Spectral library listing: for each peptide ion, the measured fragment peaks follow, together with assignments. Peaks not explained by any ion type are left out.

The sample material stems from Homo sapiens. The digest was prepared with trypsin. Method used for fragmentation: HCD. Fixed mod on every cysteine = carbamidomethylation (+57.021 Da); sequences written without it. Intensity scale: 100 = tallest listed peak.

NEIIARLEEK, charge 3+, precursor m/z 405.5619
102.055	15	imm. E
129.102	37	y1-18
130.086	20	y1-17
147.113	24	y1
199.180	11	internal-II-28
216.098	21	a2
226.082	11	b2-18
227.175	3	internal-II
244.093	11	b2
258.144	19	y2-18
276.155	18	y2
337.696	4	y5^2+
341.228	3	internal-IAR
373.213	53	y6^2+
420.750	3	y7-18^2+
429.755	100	y7^2+
470.270	9	internal-ARLE
486.296	29	y8^2+
541.815	4	y9-18^2+
550.816	5	y9^2+
727.412	5	y6-18
728.395	4	y6-17
745.420	21	y6
858.502	13	y7
Match confidence: very strong, 99%

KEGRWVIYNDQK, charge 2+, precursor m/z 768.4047
101.072	9	imm. Q
129.102	54	y1-18
130.087	16	y1-17
136.076	12	imm. Y
147.113	36	y1
240.135	17	b2-18
257.161	30	y2-18
258.145	58	b2
275.171	49	y2
390.201	11	y3
393.143	7	internal-YND
471.269	11	b4
504.243	11	y4
631.320	23	b10^2+
639.836	40	y10^2+
667.305	36	y5
686.345	6	b11-18^2+
695.344	20	b11^2+
704.360	23	y11^2+
756.409	23	b6
759.391	34	precursor-18^2+
759.892	64	precursor-17^2+
780.383	12	y6
841.509	9	a7
852.469	8	b7-17
869.496	38	b7
1032.570	22	b8
1048.508	6	y8-17
1146.592	18	b9
1244.615	9	b10-17
1261.631	100	b10
1389.673	11	b11
Match confidence: strong, 90%